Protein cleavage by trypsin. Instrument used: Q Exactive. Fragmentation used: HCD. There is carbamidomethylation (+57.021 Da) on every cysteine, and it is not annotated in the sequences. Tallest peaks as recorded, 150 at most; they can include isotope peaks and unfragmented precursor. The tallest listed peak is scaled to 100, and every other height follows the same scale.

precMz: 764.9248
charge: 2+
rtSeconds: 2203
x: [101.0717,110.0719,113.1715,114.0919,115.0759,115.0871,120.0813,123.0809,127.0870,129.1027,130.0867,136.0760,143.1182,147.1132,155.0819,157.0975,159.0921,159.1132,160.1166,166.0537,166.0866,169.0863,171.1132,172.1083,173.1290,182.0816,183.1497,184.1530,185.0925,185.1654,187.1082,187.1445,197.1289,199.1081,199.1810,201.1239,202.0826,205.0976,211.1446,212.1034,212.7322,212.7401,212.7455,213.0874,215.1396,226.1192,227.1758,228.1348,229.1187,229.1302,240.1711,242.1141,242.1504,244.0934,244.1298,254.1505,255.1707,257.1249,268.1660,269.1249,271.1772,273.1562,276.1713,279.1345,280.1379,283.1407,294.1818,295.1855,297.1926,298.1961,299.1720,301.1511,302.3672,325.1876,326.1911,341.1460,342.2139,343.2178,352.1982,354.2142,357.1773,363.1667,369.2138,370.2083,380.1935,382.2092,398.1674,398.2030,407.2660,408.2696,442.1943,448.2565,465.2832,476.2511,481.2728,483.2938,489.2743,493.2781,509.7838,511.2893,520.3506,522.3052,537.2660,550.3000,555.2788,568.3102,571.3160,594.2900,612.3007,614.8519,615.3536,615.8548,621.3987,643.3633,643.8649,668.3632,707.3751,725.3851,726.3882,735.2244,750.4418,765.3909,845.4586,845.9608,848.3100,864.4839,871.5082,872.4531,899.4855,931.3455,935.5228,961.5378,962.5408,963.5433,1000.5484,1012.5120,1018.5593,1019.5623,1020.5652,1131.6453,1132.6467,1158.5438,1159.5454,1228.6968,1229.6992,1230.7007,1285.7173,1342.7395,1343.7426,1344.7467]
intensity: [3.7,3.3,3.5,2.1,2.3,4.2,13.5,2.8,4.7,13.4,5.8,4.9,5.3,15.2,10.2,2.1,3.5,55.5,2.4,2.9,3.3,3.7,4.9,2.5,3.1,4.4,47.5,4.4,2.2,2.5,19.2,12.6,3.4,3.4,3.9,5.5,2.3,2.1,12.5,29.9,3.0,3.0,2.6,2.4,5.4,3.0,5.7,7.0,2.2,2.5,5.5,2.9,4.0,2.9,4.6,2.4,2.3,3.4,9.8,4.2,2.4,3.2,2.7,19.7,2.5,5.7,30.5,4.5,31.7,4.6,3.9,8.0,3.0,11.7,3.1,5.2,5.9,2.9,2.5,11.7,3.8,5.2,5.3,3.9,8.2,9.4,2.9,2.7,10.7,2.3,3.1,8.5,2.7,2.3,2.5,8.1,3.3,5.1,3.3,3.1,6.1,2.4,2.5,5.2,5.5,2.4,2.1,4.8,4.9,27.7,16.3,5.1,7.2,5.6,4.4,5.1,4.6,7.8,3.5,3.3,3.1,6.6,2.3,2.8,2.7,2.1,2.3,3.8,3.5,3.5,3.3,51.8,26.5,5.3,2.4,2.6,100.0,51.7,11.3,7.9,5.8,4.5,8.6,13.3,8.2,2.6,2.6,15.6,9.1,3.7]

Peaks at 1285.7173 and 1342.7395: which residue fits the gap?
Spacing 57.0222 -> glycine (G), residue mass 57.0215.

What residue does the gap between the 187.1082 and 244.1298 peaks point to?
The peaks are 57.0216 apart, matching glycine (G) with residue mass 57.0215.

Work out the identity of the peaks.
imm(F) (120.0813) | internal-GP-CO (127.0870) | y(1)-H2O (129.1027) | y(1)-NH3 (130.0867) | internal-IG-CO (143.1182) | y(1) (147.1132) | internal-GP (155.0819) | internal-VG (157.0975) | a(2) (159.1132) | a(2) M+1 (160.1166) | internal-IG (171.1132) | internal-PI-CO (183.1497) | internal-PI-CO M+1 (184.1530) | b(2) (187.1082) | internal-TL-CO (187.1445) | internal-TL-H2O (197.1289) | internal-LI-CO (199.1810) | internal-PI (211.1446) | internal-PN (212.1034) | internal-TL (215.1396) | b(3)-H2O (226.1192) | internal-LI (227.1758) | internal-NE (244.0934) | b(3) (244.1298) | internal-GPI (268.1660) | internal-GPN (269.1249) | a(4) (273.1562) | y(2)-H2O (276.1713) | b(4)-H2O (283.1407) | y(2) (294.1818) | y(2) M+1 (295.1855) | b(4) (301.1511) | internal-GGPI (325.1876) | internal-GGPI M+1 (326.1911) | internal-PNE (341.1460) | a(5) (370.2083) | b(5)-H2O (380.1935) | internal-IGPN (382.2092) | internal-GPNE (398.1674) | b(5) (398.2030) | y(3) (407.2660) | y(3) M+1 (408.2696) | internal-PNET (442.1943) | y(8)^2 (481.2728) | a(6) (483.2938) | b(6)-H2O (493.2781) | y(9)^2 (509.7838) | b(6) (511.2893) | y(4) (520.3506) | b(7)-H2O (550.3000) | internal-PNETL (555.2788) | b(7) (568.3102) | y(11)^2 (614.8519) | y(11)^2 M+1 (615.3536) | y(11)^2 M+2 (615.8548) | y(5) (621.3987) | y(12)^2 (643.3633) | y(12)^2 M+1 (643.8649) | internal-PNETLI (668.3632) | y(6) (750.4418) | y(7) (864.4839) | y(8) (961.5378) | y(8) M+1 (962.5408) | y(8) M+2 (963.5433) | y(9)-H2O (1000.5484) | y(9) (1018.5593) | y(9) M+1 (1019.5623) | y(9) M+2 (1020.5652) | y(10) (1131.6453) | y(10) M+1 (1132.6467) | y(11) (1228.6968) | y(11) M+1 (1229.6992) | y(11) M+2 (1230.7007) | y(12) (1285.7173) | y(13) (1342.7395) | y(13) M+1 (1343.7426) | y(13) M+2 (1344.7467)

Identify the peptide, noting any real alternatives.
SVGGPIGPNETLIFK
P(correct): 99%
Also possible: none